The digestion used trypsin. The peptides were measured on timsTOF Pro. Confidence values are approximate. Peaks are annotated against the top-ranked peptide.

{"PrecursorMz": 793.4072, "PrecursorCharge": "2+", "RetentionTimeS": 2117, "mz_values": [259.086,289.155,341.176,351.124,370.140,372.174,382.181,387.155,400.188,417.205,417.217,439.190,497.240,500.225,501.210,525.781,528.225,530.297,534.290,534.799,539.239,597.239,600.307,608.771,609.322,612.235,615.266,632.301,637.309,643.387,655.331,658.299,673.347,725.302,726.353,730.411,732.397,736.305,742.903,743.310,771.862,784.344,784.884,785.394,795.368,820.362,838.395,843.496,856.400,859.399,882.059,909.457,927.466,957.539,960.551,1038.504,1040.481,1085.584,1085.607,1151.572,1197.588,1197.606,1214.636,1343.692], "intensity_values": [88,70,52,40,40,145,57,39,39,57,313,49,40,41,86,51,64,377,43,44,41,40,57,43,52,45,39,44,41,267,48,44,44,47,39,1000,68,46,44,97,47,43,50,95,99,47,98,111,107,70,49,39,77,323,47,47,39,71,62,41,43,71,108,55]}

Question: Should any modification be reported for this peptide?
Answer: No modifications to list.

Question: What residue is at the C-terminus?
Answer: R (arginine).

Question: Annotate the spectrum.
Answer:
y2: 289.155
y3: 417.217
y4: 530.297
y5: 643.387
y6: 730.411
y7: 843.496
y8: 957.539
y9: 1085.607
y10: 1214.636
y11: 1343.692
b3: 372.174
b4: 501.210
b6: 743.310
b7: 856.400
y3-NH3: 400.188
y9-H2O^2: 534.290
y9-NH3^2: 534.799
y10-NH3: 1197.606
b5-NH3: 612.235
b6-H2O: 725.302
b7-H2O: 838.395
b9-H2O: 1038.504
b10-H2O: 1151.572
precursor-NH3^2: 784.884

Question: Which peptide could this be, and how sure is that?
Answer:
1. ELEEQNLSLIQNR (confidence 99%)

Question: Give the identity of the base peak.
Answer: m/z 730.411 is assigned as y6, that is, the last 6 residues (SLIQNR), charge 1+.

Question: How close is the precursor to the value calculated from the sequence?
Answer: The m/z should be 793.4127 in theory, so the error is -6.9 ppm.

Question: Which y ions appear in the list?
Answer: y2, y3, y4, y5, y6, y7, y8, y9, y10 and y11.